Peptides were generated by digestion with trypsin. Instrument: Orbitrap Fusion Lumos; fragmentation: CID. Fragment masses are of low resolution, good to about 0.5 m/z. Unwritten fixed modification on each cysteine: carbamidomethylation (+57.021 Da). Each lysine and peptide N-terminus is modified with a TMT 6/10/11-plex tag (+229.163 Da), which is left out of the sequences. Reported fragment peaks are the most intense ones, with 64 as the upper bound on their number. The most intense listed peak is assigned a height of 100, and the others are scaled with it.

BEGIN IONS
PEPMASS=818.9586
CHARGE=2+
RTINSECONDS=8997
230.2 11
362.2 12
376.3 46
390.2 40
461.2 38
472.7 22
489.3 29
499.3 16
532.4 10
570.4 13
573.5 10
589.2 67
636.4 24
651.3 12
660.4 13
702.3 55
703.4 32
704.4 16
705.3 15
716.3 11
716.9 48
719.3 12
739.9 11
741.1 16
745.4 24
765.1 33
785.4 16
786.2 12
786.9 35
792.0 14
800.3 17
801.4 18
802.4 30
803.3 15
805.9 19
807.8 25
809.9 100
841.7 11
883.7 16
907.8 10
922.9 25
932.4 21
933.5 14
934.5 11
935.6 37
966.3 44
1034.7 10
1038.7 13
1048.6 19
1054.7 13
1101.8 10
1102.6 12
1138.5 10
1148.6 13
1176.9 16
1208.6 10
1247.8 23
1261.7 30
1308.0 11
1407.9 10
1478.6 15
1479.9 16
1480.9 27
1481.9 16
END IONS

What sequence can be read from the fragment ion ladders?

The precursor is at m/z 818.9586, its charge is 2+, and its neutral mass is 1635.903 Da.

y ions, from the C-terminus, starting at water plus a proton (19.018):
y1 376.3: +357.3 = K(+229.16)
y2 489.3: +113.0 = L/I
y3 636.4: +147.1 = F
y? 935.6: +299.2 = a gap that could be L/I + W
y? 1048.6: +113.0 = L/I
y? 1247.8: +199.2 = a gap that could be A + Q
Step from the final y ion to the whole peptide (MH+): 389.1 = C(+57.02) with the terminal +229.16

We read the b series from the N-terminus, starting from a proton (1.007):
b1 390.2: +389.2 = C(+57.02) with the terminal +229.16
b2 461.2: +71.0 = A
b3 589.2: +128.0 = Q
b4 702.3: +113.1 = L/I
b? 1148.6: +446.3 = a stretch that the mass alone does not identify
b? 1261.7: +113.1 = L/I
(MH+ - H2O) less the final b ion: 357.2 = K(+229.16)

Together the steps give CAQL<gap 299.2>FLK, with each open stretch written as its mass. Each L may be isoleucine.

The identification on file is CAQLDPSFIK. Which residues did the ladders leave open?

Gap 299.2 -> DPS (299.112)
Its calculated mass is 1635.906 Da, and the precursor gives 1635.903.

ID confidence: 99%
Annotated peaks:
ion	m/z
a(1)	362.2
y(1)	376.3
b(1)	390.2
b(2)	461.2
y(2)	489.3
b(3)	589.2
y(3)	636.4
b(4)	702.3
b(4) 13C	703.4
b(5)-NH3	800.3
precursor-H2O^2	809.9
y(6)	935.6
y(7)	1048.6
b(8)	1148.6
y(9)	1247.8
b(9)	1261.7